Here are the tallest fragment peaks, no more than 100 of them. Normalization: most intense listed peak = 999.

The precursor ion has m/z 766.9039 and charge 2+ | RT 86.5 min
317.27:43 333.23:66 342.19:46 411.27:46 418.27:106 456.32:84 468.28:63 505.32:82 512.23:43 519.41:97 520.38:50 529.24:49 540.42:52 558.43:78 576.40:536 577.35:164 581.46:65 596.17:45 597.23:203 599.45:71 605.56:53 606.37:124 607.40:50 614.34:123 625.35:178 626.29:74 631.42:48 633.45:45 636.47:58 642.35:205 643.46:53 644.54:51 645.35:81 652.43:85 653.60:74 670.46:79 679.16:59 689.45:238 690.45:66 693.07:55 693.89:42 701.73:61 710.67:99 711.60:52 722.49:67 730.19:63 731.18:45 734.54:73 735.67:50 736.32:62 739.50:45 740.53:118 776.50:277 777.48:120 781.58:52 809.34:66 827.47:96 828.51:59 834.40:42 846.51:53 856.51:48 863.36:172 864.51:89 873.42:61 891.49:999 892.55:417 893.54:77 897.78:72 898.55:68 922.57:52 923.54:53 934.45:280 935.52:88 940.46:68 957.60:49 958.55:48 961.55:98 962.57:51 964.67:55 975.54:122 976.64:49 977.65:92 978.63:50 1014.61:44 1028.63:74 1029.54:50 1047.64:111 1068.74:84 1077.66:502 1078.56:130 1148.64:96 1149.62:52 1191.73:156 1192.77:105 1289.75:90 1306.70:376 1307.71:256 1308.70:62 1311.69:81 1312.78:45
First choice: SALLTLAEQTGDWK, highly likely
Monoisotopic mass: 1531.7882 Da | Mass error: +3.3 ppm | Intensity explained: 17% | Cleavages seen: 8 of 13 | Termini: one end was not made by the enzyme | Order taken from the database: S1-L4, G11-D12, W13-K14
Labelled peaks: 333.23 = y2, 505.32 = y4, 606.37 = y5, 734.54 = y6, 863.36 = y7, 934.45 = y8, 1047.64 = y9, 1148.64 = y10, 599.45 = b6, 670.46 = b7, 1028.63 = b10, 468.28 = b5-18, 581.46 = b6-18, 652.43 = b7-18, 781.58 = b8-18, 1068.74 = b11-17, 607.40 = y5 isotope, 864.51 = y7 isotope, 935.52 = y8 isotope, 1149.62 = y10 isotope

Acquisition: Digestion was done with trypsin. Note that the data were acquired on LTQ Orbitrap Velos with CID fragmentation. Fragment tolerance: 0.5 m/z.